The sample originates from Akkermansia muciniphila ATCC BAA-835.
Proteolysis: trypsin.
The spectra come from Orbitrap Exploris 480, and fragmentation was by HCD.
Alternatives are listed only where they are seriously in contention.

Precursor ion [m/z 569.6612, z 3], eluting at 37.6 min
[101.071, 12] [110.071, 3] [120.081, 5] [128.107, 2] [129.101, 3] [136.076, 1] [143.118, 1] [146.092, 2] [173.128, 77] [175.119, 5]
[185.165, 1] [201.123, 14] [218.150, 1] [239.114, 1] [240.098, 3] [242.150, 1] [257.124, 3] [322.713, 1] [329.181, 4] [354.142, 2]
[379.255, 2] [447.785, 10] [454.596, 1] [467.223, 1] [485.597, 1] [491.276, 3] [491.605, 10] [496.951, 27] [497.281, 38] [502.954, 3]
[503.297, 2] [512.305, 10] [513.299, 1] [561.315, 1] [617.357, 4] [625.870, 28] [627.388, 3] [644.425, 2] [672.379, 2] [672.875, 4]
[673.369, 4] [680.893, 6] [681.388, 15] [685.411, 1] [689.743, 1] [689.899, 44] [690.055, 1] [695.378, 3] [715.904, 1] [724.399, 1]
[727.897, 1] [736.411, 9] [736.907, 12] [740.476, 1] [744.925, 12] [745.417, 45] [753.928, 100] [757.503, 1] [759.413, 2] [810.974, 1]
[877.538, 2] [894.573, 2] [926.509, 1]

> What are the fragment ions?
101.071 (Imm-Q), 110.071 (Imm-H), 173.128 (a(2)), 175.119 (y(1)), 201.123 (b(2)), 242.150 (internal IQ), 257.124 (internal QQ), 322.713 (y(5)++), 329.181 (b(3)), 379.255 (y(6)++), 447.785 (y(7)++), 467.223 (b(8)-NH3++), 502.954 (y(12)+++), 503.297 (y(8)-H2O++), 512.305 (y(8)++), 617.357 (y(10)-NH3++), 625.870 (y(10)++), 627.388 (y(5)-NH3), 644.425 (y(5)), 680.893 (y(11)-H2O++), 681.388 (y(11)-NH3++), 689.899 (y(11)++), 740.476 (y(6)-NH3), 744.925 (y(12)-H2O++), 745.417 (y(12)-NH3++), 753.928 (y(12)++), 757.503 (y(6)), 877.538 (y(7)-NH3)

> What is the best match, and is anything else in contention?
1. SIQQNLEHILSRIR: very strong, 99%